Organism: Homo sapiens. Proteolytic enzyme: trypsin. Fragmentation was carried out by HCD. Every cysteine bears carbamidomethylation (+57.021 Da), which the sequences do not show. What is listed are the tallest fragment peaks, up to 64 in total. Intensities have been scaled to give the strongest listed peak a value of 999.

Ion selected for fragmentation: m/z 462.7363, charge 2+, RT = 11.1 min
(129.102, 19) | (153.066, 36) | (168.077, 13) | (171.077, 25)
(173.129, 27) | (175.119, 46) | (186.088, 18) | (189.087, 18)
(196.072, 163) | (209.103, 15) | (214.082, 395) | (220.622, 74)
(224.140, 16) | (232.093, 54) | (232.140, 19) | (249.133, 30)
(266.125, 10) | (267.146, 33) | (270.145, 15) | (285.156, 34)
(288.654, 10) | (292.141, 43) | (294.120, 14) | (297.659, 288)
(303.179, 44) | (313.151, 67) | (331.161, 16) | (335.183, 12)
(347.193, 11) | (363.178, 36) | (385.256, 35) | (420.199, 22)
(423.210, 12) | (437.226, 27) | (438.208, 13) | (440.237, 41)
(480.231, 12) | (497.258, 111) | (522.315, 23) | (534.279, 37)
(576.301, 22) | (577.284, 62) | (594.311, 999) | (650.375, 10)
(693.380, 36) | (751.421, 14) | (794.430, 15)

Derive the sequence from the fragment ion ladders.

The 2+ precursor ion, m/z 462.7363, has neutral mass 923.458 Da.

The y series goes from the C-terminus, and its starting value is water plus a proton (19.018):
y1 175.119: +156.101 = R
y2 232.140: +57.021 = G
y3 303.179: +71.039 = A
y4 440.237: +137.058 = H
y5 497.258: +57.021 = G
y6 594.311: +97.053 = P
y7 693.380: +99.069 = V
y8 794.430: +101.050 = T
How far from the last y ion to MH+? 130.04 = S with the terminal +43.01

The b ladder begins at 1.007 (a proton) and is read from the N-terminus:
b2 232.093: +231.086 = a gap that fits A + C(+57.02) (order open)
b3 331.161: +99.068 = V

With a calculated mass of 923.457 Da, [Carbamyl]-STVPGHAGR is the matched peptide.

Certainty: 99%
Fragment matches: y1 at 175.119; internal HA at 209.103; b2-H2O at 214.082; y4 2+ at 220.622; b2 at 232.093; y2 at 232.140; y5 2+ at 249.133; internal GHA at 266.125; internal PGH at 292.141; y6 2+ at 297.659; y3 at 303.179; b3-H2O at 313.151; b3 at 331.161; y7 2+ at 347.193; internal PGHA at 363.178; internal PGHAG at 420.199; y4-NH3 at 423.210; y4 at 440.237; y5-NH3 at 480.231; y5 at 497.258; y6-NH3 at 577.284; y6 at 594.311; y7 at 693.380; y8 at 794.430